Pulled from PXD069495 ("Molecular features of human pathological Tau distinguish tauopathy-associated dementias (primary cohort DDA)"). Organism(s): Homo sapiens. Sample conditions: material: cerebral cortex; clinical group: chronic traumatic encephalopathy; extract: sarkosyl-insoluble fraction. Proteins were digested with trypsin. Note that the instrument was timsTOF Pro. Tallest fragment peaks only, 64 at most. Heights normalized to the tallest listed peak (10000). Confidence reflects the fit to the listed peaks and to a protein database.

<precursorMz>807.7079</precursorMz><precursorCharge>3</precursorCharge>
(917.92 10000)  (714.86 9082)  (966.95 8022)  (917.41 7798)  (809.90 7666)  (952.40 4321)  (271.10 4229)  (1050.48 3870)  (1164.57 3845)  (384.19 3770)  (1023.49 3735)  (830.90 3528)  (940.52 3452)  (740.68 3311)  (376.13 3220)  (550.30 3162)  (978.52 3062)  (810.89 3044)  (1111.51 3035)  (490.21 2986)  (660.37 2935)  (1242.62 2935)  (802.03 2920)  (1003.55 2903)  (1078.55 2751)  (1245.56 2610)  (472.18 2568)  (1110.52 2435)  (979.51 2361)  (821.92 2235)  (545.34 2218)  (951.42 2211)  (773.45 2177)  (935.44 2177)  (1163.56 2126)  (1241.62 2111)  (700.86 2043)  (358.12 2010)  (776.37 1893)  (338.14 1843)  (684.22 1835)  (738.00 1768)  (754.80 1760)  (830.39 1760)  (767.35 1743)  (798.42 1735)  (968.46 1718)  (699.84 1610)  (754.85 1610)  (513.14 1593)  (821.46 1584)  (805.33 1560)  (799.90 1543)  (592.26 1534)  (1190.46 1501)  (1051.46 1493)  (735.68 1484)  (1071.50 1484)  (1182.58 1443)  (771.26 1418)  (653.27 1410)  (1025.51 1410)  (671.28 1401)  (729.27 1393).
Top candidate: NSC(pam)IVC(pam)NM(ox)GHSNTEIDVASLR
Certainty: high, 99%
Other candidates: none
Calculated mass: 2420.0883 Da; Mass error: +5.6 ppm; Share of listed intensity explained: 35%; Cleavages seen: 10 of 20; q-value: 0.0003; Source protein: Adenosylhomocysteinase 3 (AHCYL2, Q96HN2); Organism: Homo sapiens
What each peak is:
(917.92 10000)[y16 2+ iso1]  (714.86 9082)[none]  (966.95 8022)[y17 2+]  (917.41 7798)[y16 2+]  (809.90 7666)[none]  (952.40 4321)[none]  (271.10 4229)[none]  (1050.48 3870)[none]  (1164.57 3845)[none]  (384.19 3770)[none]  (1023.49 3735)[y18 2+]  (830.90 3528)[none]  (940.52 3452)[none]  (740.68 3311)[y19 3+]  (376.13 3220)[b3]  (550.30 3162)[y10-H2O 2+]  (978.52 3062)[none]  (810.89 3044)[none]  (1111.51 3035)[none]  (490.21 2986)[none]  (660.37 2935)[y6]  (1242.62 2935)[none]  (802.03 2920)[p-NH3 3+]  (1003.55 2903)[y9]  (1078.55 2751)[none]  (1245.56 2610)[none]  (472.18 2568)[b4-NH3]  (1110.52 2435)[y19 2+]  (979.51 2361)[none]  (821.92 2235)[none]  (545.34 2218)[y5]  (951.42 2211)[none]  (773.45 2177)[y7]  (935.44 2177)[none]  (1163.56 2126)[none]  (1241.62 2111)[none]  (700.86 2043)[none]  (358.12 2010)[b3-H2O]  (776.37 1893)[none]  (338.14 1843)[none]  (684.22 1835)[none]  (738.00 1768)[none]  (754.80 1760)[none]  (830.39 1760)[y15 2+]  (767.35 1743)[none]  (798.42 1735)[none]  (968.46 1718)[none]  (699.84 1610)[y13 2+]  (754.85 1610)[none]  (513.14 1593)[none]  (821.46 1584)[none]  (805.33 1560)[none]  (799.90 1543)[none]  (592.26 1534)[none]  (1190.46 1501)[none]  (1051.46 1493)[none]  (735.68 1484)[none]  (1071.50 1484)[none]  (1182.58 1443)[none]  (771.26 1418)[none]  (653.27 1410)[none]  (1025.51 1410)[none]  (671.28 1401)[none]  (729.27 1393)[none].